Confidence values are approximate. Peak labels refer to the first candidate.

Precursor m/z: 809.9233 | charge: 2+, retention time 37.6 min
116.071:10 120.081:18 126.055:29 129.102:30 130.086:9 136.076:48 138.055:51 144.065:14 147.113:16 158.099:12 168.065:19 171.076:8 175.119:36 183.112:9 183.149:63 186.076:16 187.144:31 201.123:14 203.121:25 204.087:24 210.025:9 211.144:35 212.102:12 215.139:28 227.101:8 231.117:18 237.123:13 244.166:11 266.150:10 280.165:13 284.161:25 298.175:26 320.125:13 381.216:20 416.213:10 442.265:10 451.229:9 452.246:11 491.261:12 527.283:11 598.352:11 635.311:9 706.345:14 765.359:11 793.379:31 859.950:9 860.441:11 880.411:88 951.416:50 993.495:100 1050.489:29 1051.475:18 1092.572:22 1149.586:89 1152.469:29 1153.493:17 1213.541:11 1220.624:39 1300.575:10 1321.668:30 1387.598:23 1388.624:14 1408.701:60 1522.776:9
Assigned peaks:
175.119  y1
183.112  int(LS-H2O)
183.149  a2
201.123  int(LS)
211.144  b2
280.165  b3-H2O
298.175  b3
381.216  b4-H2O
452.246  b5-H2O
527.283  b6
635.311  y6
706.345  y7
793.379  y8
880.411  y9
993.495  y10
1092.572  y11
1149.586  y12
1220.624  y13
1321.668  y14
1408.701  y15
Leading candidate: PLSTAGVLSSASTASNR (almost certain, 99%)
Modified residues: none | Calculated monoisotopic mass: 1617.8322 Da | Precursor error: -0.1 ppm | Share of listed intensity explained: 47% | Cleavages seen: 11 of 16 | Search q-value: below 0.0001

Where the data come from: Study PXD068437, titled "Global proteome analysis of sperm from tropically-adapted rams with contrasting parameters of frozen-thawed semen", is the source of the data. Species sampled: Ovis aries. Protein digestion was performed with trypsin. Mass spectrometer: Q Exactive Plus.